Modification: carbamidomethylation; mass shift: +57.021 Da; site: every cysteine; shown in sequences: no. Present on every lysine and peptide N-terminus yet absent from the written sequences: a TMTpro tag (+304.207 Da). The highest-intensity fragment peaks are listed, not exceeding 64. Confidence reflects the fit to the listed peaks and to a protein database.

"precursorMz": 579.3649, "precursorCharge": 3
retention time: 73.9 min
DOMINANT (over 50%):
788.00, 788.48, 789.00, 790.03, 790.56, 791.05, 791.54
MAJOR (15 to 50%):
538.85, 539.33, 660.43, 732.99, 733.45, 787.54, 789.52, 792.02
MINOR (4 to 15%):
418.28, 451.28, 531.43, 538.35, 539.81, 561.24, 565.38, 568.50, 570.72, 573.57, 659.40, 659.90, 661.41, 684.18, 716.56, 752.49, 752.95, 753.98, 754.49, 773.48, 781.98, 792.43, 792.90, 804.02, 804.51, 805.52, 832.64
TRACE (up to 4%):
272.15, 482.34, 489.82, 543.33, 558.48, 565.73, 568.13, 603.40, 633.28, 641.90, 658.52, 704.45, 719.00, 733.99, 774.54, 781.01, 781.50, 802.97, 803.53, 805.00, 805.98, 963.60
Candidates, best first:
  IIEIMQKPR 90%
PTMs: only the fixed ones
Formula: C66[13C]14H140N16[15N]4O19S
Monoisotopic mass: 1735.0675 Da
Error: +3.1 ppm
Intensity explained: 17%
Neutral mass: 1735.073 Da
Stretches of unproven order: none
Labelled peaks: 538.85: y6(2+), 660.43: b3, 732.99: b7(2+), 659.90: y8(2+), 418.28: b1, 661.41: b3 13C, 773.48: b4, 531.43: b2, 832.64: y4, 603.40: y7(2+), 774.54: b4 13C, 781.50: b8(2+), 272.15: y2, 482.34: y5(2+), 704.45: y3, 963.60: y5

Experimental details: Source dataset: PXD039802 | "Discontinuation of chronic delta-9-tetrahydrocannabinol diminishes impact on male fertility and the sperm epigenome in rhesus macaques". Species sampled: Macaca mulatta. Sample details: run type: fraction series; material: seminal fluid; mixed conditions: pre-THC, moderate THC, heavy THC and post-discontinuation samples plus pooled reference. The peptides result from digestion with trypsin. Run on Orbitrap Fusion. Fragments were measured at unit resolution, so match them within 0.5 m/z.